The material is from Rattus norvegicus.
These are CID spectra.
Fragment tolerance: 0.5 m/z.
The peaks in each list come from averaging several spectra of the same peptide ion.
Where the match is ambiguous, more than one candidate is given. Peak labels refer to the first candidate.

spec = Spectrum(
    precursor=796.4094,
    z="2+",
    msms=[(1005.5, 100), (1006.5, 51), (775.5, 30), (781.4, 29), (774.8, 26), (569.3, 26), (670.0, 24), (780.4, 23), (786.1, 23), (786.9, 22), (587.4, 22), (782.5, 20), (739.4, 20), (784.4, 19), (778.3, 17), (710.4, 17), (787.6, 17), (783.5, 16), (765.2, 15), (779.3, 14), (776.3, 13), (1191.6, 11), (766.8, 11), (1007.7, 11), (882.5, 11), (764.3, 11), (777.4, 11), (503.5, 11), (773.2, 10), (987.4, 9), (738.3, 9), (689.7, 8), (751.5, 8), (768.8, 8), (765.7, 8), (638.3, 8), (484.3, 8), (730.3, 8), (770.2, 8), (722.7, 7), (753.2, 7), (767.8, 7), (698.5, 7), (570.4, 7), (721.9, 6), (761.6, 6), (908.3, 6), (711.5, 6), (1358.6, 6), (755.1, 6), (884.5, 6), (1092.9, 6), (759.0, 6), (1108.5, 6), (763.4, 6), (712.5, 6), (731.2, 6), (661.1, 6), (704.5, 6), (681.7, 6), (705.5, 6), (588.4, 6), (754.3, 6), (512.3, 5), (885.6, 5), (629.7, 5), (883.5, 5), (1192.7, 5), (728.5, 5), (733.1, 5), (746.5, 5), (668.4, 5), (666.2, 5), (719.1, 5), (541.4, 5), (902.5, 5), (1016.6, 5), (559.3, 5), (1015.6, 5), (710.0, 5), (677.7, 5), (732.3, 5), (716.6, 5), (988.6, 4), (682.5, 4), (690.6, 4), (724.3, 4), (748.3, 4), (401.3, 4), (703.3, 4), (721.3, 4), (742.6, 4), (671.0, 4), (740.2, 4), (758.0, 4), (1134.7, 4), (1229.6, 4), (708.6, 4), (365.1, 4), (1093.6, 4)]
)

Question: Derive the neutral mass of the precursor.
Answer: 1590.804 Da. Working: subtract the proton mass 1.00728 from the m/z, then multiply by 2.

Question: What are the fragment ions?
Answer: y9 (1005.5); y9 iso1 (1006.5); b8 (781.4); b6-H2O (569.3); y12^2 (670.0); b6 or y11-H2O^2 (587.4); y6 (710.4); precursor-H2O^2 (787.6); y11 (1191.6); b9 (882.5); y9^2 (503.5); b6-H2O iso1 (570.4); y6 iso1 (711.5); b13 (1358.6); b8-H2O (763.4); b9 iso1 (883.5); y11 iso1 (1192.7); a6 (559.3); b4 (401.3); b12 (1229.6)

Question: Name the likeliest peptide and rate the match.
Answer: GPVFGEPPTPLHESK
Confidence in the match: 0.99

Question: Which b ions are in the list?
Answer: b4, b8, b9, b12 and b13.